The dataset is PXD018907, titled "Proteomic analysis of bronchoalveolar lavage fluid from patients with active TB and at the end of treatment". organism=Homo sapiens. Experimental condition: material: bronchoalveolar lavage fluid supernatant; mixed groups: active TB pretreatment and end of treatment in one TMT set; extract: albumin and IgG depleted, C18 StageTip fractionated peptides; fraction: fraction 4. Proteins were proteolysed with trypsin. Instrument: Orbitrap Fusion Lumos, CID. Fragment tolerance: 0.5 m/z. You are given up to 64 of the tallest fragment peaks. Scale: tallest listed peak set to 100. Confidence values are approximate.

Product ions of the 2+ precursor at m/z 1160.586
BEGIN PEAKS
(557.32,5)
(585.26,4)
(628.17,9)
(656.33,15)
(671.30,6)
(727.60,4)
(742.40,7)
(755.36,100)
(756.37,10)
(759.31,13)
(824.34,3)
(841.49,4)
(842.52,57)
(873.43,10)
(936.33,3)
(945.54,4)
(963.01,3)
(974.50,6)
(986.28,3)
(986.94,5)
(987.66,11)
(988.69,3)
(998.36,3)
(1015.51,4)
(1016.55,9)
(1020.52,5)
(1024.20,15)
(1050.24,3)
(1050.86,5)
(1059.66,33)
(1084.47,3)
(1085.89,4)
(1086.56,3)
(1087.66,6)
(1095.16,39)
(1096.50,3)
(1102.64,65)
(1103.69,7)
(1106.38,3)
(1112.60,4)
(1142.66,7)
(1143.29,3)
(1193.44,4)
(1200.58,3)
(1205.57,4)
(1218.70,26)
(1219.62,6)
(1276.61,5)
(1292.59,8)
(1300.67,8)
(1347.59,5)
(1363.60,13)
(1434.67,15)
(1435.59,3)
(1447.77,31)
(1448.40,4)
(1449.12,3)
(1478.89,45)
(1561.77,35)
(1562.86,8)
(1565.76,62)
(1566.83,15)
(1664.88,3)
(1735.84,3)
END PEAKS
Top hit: [TMT6plex]-GGPGSAVSPYPTFNPSSDVAAL
Assignment confidence: 0.90
Chemical formula: C101[13C]4H159N24[15N]O34
Explained intensity: 68%
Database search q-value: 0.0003
Source protein: Annexin A1 (ANXA1, P04083)
Location: 30-51
Taxon: Homo sapiens
Measured neutral mass: 2319.157 Da
Stretches of unproven order: G1-S5, P9-Y10, P11-T12, P15-L22
Peak labels:
585.26,b5
656.33,b6
742.40,y8-NH3
755.36,b7
756.37,b7 isotope
759.31,y8
842.52,b8
873.43,y9
1020.52,y10
1084.47,b10-H2O
1102.64,b10
1103.69,b10 isotope
1200.58,y12-H2O
1218.70,y12
1219.62,y12 isotope
1300.67,b12
1363.60,y13-H2O
1447.77,b13
1478.89,y14
1561.77,b14
1562.86,b14 isotope
1565.76,y15
1566.83,y15 isotope
1664.88,y16
1735.84,y17